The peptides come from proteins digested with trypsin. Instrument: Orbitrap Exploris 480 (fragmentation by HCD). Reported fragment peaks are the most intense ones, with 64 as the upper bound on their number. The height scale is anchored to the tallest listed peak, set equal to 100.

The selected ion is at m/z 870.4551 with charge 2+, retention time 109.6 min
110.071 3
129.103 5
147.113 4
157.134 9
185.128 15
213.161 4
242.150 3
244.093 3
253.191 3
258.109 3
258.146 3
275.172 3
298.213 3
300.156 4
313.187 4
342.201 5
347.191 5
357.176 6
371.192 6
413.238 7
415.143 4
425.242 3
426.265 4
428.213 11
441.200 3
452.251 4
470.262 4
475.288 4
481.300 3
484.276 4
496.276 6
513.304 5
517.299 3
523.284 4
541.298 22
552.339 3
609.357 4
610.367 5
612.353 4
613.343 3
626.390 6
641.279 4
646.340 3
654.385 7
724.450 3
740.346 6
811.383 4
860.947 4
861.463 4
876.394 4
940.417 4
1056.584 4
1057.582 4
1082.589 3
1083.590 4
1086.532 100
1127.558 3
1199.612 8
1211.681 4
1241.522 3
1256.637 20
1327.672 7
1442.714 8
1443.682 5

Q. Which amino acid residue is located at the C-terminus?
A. K, lysine.

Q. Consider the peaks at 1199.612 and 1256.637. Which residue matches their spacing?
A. Gap 57.025: glycine (G), residue mass 57.021.

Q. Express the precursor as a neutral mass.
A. Taking the proton mass 1.00728 off the m/z and then multiplying by 2 gives 1738.896 Da.

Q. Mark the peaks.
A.
147.113  y1
347.191  y3
517.299  y5
646.340  y6
876.394  y8
1086.532  y10
1199.612  y11
1256.637  y12
1327.672  y13
185.128  b2
298.213  b3
413.238  b4
484.276  b5
541.298  b6
654.385  b7
129.103  y1-H2O
258.146  y2-H2O
523.284  b6-H2O
157.134  a2
513.304  a6
626.390  a7
242.150  internal AGL
244.093  internal DAG
300.156  internal LDA
342.201  internal LLD
357.176  internal LDAG
371.192  internal EAVA
441.200  internal PLDD
641.279  internal PLDDEA

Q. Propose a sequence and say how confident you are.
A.
1. ALLDAGLPLDDEAVAEK, 0.99